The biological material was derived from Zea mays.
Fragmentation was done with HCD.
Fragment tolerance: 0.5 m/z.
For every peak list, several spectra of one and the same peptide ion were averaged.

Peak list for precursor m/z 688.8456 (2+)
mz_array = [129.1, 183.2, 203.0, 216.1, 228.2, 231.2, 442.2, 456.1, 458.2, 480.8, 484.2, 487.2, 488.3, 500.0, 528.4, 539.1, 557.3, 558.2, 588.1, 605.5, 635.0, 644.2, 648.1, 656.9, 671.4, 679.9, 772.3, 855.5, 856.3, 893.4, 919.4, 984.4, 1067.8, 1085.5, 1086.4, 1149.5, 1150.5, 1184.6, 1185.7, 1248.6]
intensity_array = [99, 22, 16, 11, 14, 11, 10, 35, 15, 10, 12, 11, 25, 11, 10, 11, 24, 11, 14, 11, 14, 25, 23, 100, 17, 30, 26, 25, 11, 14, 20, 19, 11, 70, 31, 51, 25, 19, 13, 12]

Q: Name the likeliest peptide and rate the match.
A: KVTEM(ox)QSTPRPS (secure, 99%)

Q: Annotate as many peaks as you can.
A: y10+ at 1149.5; y4+ at 456.1; precursor-H2O++ at 679.9; y7+ at 772.3; y6+ at 644.2; y10+ iso1 at 1150.5; y5+ at 557.3; y8+ at 919.4; y2+ at 203.0; b4+ at 458.2; a8+ at 893.4; b2+ at 228.2; b5-NH3+ or b10++ at 588.1; y11+ at 1248.6; y5+ iso1 at 558.2

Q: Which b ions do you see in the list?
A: b2 and b4.

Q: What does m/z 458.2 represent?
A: m/z 458.2: b4+, the first 4 residues (KVTE), charge 1+.

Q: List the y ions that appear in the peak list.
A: y2, y4, y5, y6, y7, y8, y10 and y11.